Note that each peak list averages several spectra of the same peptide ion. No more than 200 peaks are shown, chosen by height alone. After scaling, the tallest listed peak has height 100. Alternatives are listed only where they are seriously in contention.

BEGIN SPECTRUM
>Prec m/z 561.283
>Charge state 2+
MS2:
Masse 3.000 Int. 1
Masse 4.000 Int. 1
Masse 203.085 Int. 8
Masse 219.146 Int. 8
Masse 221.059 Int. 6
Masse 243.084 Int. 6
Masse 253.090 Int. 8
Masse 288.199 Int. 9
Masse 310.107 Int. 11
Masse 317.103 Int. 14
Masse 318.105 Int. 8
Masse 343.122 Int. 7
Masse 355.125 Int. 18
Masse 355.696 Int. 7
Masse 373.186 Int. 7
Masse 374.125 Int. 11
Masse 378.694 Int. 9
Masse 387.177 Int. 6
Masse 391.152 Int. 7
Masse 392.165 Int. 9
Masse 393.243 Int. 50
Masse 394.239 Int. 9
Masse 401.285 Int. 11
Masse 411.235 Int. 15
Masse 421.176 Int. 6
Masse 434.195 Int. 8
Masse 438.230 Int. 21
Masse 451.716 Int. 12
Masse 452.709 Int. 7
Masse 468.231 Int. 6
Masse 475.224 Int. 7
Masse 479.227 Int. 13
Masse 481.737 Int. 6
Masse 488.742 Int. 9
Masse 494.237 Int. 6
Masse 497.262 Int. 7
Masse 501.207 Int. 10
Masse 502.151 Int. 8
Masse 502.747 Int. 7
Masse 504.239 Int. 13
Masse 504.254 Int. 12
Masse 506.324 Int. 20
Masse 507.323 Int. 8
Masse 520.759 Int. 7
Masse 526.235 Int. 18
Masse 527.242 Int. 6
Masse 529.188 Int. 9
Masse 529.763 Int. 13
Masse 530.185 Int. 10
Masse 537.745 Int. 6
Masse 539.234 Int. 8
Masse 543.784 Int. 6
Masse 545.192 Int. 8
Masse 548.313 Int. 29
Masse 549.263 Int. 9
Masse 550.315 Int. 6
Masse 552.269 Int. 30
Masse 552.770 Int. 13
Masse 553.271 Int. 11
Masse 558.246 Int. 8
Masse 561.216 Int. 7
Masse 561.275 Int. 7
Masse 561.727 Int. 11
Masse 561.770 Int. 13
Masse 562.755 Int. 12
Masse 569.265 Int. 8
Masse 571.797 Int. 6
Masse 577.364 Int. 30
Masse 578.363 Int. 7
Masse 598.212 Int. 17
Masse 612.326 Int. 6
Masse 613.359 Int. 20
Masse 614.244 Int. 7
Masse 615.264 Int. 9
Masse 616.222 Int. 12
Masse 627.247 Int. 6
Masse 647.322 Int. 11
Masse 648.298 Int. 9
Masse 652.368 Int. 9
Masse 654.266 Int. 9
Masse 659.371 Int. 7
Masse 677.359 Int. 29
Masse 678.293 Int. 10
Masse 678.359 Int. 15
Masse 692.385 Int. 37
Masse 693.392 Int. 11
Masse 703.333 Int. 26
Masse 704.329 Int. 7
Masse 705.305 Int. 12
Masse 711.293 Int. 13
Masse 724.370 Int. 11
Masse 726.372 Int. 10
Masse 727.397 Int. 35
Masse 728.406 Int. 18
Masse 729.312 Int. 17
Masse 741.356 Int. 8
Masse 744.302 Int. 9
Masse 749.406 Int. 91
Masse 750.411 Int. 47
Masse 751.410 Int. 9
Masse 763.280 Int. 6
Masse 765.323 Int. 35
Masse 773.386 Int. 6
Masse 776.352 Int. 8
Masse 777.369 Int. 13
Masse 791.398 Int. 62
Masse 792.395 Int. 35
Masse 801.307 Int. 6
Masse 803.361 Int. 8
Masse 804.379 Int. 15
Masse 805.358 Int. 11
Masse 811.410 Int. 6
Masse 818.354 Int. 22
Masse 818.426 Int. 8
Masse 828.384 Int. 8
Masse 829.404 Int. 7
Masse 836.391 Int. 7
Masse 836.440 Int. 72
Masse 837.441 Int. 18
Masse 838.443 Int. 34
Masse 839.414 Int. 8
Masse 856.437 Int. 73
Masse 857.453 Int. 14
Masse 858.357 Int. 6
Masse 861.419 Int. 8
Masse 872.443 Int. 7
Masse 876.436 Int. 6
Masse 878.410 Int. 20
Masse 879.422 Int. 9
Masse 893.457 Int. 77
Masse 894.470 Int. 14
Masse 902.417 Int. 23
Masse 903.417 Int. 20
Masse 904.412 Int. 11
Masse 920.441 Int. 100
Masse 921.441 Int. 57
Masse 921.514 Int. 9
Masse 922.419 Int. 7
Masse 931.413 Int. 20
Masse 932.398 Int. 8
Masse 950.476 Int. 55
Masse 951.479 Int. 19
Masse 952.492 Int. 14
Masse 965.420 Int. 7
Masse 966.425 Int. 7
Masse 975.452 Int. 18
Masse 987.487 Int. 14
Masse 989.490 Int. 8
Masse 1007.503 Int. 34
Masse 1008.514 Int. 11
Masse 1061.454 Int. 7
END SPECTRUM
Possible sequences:
  GGGGGSGDAIFVK - 99%
Modifications: none; Monoisotopic mass: 1120.5513 Da; Order not shown by the fragments: F11-V12
Annotated peaks: internal GSGD = 317.10; b6-H2O = 355.13; y3 = 393.24; y9-H2O++ = 438.23; y11++ = 504.25; y4 = 506.32; y4 M+1 = 507.32; b8 = 545.19; prec-H2O++ = 552.27; prec-H2O++ M+1 = 552.77; prec-H2O++ M+2 = 553.27; prec++ = 561.28; y5 = 577.36; y5 M+1 = 578.36; b9-H2O = 598.21; b9 = 616.22; y6 = 692.39; y6 M+1 = 693.39; b10-H2O = 711.29; b10 = 729.31; y7 = 749.41; y7 M+1 = 750.41; y7 M+2 = 751.41; y8-H2O = 818.43; y8 = 836.44; y8 M+1 = 837.44; b11-H2O = 858.36; y9-NH3 = 876.44; y9 = 893.46; y9 M+1 = 894.47; y10 = 950.48; y10 M+1 = 951.48; y10 M+2 = 952.49; b12 = 975.45; y11-H2O = 989.49; y11 = 1007.50; y11 M+1 = 1008.51

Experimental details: Taxonomy: Zea mays. Method used for fragmentation: CID.